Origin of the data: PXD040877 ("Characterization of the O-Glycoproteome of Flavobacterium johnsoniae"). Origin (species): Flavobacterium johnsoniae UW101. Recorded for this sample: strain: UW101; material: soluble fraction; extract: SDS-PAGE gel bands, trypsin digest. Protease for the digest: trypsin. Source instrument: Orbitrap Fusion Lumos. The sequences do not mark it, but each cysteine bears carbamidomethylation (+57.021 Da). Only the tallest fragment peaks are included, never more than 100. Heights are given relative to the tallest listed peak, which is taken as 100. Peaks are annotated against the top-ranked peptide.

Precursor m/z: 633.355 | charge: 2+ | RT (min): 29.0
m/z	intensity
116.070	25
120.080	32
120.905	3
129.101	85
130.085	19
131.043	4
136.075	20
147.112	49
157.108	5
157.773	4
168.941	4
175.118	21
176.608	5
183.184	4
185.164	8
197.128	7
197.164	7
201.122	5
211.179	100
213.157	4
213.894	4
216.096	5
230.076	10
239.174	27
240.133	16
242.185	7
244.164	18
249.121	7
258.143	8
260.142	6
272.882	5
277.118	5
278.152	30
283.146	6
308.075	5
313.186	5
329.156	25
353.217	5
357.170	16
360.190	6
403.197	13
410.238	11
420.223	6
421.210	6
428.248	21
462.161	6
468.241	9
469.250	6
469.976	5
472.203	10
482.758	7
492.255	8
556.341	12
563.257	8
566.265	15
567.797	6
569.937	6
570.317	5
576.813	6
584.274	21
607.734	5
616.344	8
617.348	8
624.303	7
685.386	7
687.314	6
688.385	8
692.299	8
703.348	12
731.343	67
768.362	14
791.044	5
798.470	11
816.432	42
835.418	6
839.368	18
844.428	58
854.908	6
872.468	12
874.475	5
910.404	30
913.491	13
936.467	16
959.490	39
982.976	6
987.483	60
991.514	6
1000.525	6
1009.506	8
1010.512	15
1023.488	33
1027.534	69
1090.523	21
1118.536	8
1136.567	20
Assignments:
y1: 147.112
y2: 244.164
y4: 428.248
y5: 556.341
y6: 685.386
y7: 798.470
y8: 913.491
y9: 1027.534
b2: 239.174
b3: 353.217
b4: 468.241
y1-H2O: 129.101
y1-NH3: 130.085
y3-H2O: 313.186
y4-H2O: 410.238
y9-NH3: 1010.512
a2: 211.179
internal NDLE: 472.203
Match: (+26.02)-IVNDLEKPSPK
Assignment confidence: 60%